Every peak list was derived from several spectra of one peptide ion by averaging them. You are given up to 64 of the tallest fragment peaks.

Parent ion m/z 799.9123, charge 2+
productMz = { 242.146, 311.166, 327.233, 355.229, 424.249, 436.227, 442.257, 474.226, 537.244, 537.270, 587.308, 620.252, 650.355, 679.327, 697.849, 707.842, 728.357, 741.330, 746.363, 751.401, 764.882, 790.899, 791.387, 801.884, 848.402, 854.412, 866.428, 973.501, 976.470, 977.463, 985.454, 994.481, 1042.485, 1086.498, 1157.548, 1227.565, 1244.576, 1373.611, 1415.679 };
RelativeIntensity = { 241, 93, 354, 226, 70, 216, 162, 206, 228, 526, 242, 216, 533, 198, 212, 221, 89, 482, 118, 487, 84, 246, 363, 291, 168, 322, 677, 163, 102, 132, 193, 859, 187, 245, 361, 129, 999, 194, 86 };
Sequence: ALGISYQDTITNFR (confidence 99%)
Matched intensity: 68%; Bond coverage: 10 of 13; Residues whose order the peaks leave open: A1-L2, N12-R14
Ions assigned: 242.146 = b3; 327.233 = a4; 355.229 = b4; 424.249 = b5-H2O; 436.227 = y3; 442.257 = b5; 537.270 = y4; 587.308 = b6-H2O; 650.355 = y5; 679.327 = y11(2+); 707.842 = y12(2+); 751.401 = y6; 790.899 = prec-H2O(2+); 791.387 = prec-NH3(2+); 848.402 = b8; 866.428 = y7; 976.470 = y8-H2O; 977.463 = y8-NH3; 994.481 = y8; 1157.548 = y9; 1244.576 = y10

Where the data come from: Sample source (organism): Zea mays. MS/MS fragmentation: CID.